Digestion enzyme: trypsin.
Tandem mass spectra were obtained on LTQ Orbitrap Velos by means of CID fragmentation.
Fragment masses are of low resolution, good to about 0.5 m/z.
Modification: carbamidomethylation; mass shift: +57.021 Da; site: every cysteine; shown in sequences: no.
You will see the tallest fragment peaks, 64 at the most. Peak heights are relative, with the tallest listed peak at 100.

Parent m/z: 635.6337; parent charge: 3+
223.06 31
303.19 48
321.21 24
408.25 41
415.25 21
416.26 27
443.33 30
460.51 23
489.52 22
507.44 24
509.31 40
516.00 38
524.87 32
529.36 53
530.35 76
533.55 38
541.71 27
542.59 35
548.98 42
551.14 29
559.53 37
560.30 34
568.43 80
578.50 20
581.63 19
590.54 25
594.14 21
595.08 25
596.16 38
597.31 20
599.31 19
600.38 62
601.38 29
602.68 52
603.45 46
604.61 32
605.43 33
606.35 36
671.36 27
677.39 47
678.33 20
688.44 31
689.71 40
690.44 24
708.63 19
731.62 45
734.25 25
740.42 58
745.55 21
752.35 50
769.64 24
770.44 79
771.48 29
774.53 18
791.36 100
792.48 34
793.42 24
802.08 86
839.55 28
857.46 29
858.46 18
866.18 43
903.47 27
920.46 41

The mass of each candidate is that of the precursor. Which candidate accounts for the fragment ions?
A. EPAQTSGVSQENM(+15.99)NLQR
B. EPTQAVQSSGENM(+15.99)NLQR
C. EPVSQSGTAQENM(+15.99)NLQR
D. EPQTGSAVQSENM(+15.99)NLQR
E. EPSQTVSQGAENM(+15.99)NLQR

Option A. b and y ions that find a matching peak: 15 for A, 10 for B, 12 for C, 12 for D and 10 for E.

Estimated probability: 0.99
Annotated peaks:
m/z 303.19: y2
m/z 416.26: y3
m/z 530.35: y4
m/z 677.39: y5
m/z 791.36: y6
m/z 920.46: y7
m/z 524.87: y8^2
m/z 568.43: y9^2
m/z 689.71: y12^2
m/z 740.42: y13^2
m/z 671.36: b7
m/z 770.44: b8
m/z 857.46: b9
m/z 688.44: b13^2
m/z 745.55: b14^2
m/z 802.08: b15^2
m/z 866.18: b16^2
m/z 903.47: y7-17
m/z 408.25: b4-18
m/z 509.31: b5-18
m/z 678.33: y5+i
m/z 771.48: b8+i
m/z 792.48: y6+i
m/z 858.46: b9+i